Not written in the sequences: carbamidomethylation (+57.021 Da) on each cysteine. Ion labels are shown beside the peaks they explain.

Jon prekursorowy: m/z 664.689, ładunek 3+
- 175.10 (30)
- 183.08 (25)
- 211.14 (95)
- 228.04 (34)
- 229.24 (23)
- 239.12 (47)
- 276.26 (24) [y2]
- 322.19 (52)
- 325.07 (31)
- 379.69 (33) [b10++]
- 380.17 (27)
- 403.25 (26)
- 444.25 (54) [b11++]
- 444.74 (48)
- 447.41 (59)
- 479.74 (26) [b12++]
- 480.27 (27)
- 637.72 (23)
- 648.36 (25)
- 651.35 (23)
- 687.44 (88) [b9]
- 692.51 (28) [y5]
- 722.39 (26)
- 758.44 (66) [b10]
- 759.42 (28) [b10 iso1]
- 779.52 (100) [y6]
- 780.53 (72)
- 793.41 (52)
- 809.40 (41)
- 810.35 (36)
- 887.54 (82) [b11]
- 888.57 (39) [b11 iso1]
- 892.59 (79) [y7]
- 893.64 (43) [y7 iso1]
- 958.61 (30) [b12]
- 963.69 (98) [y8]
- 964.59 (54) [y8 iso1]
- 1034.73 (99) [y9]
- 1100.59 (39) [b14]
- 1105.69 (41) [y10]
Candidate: KGGAGSASAAEAAALSFRIEK
Certainty: 0.99
Elemental formula: C85H142N26O29 | Calculated monoisotopic mass: 1991.0436 Da | Matched intensity: 56% | Bonds covered: 9 of 20 | Protein match: SET domain-containing protein (CHLRE_08g368700v5, A0A2K3DH51) | Position in protein: 484-504 | Organism: Chlamydomonas reinhardtii | Precursor neutral mass: 1991.045 Da | Residues whose order the peaks leave open: K1-A9, F17-I19, E20-K21

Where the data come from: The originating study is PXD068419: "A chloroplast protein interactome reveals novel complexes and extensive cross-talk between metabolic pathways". The sample analysed here came from Chlamydomonas reinhardtii. Sample details: material: cells; genotype: expressing Venus-3xFLAG-tagged chloroplast protein; treatment: anti-FLAG affinity purification; medium: TP medium, air bubbling, 150 umol photons m-2 s-1 light; extract: FLAG pull-down eluate, in-gel tryptic digest. Proteins were proteolysed with trypsin. Acquisition instrument: Orbitrap Fusion Lumos. Fragment m/z values are accurate only to about 0.5.